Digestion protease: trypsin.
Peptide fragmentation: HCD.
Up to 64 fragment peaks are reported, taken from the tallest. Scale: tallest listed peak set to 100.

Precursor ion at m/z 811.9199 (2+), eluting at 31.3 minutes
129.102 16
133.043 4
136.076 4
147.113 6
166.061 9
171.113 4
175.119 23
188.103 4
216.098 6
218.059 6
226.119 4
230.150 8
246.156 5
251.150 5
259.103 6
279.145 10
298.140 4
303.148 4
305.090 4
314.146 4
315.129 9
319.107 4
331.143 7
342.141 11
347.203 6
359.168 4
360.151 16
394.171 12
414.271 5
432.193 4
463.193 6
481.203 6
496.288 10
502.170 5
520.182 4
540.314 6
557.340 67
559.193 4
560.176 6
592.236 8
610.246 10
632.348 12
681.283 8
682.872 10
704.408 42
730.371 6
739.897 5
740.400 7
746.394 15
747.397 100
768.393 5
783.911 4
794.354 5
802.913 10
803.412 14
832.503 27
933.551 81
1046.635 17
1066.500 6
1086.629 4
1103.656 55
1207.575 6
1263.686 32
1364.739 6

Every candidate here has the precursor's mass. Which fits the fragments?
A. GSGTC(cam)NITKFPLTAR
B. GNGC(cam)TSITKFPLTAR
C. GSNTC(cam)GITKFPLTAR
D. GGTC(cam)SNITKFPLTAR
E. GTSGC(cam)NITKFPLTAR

Answer: C (GSNTC(cam)GITKFPLTAR). The b and y ion matches total 10 for A, 9 for B, 18 for C, 10 for D and 9 for E.

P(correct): 0.99
Identified fragments:
  933.551 y(8)
  557.340 y(5)
  1103.656 y(10)
  704.408 y(6)
  1263.686 y(11)
  832.503 y(7)
  175.119 y(1)
  1046.635 y(9)
  360.151 b(4)
  803.412 precursor-NH3++
  632.348 y(11)++
  342.141 b(4)-H2O
  682.872 y(12)++
  802.913 precursor-H2O++
  230.150 internal TK
  331.143 internal C(cam)GI
  740.400 y(13)++ isotope
  1066.500 b(10)
  560.176 b(6)-NH3
  218.059 internal C(cam)G
  1364.739 y(12)
  216.098 internal NT
  347.203 y(3)
  259.103 b(3)
  540.314 y(5)-NH3
  739.897 y(13)++
  502.170 b(5)-H2O
  246.156 y(2)
  319.107 internal TC(cam)G
  133.043 immonium C(cam)
  559.193 b(6)-H2O
  432.193 internal TC(cam)GI
  171.113 internal GI
  520.182 b(5)
  188.103 internal NT-CO
  1086.629 y(10)-NH3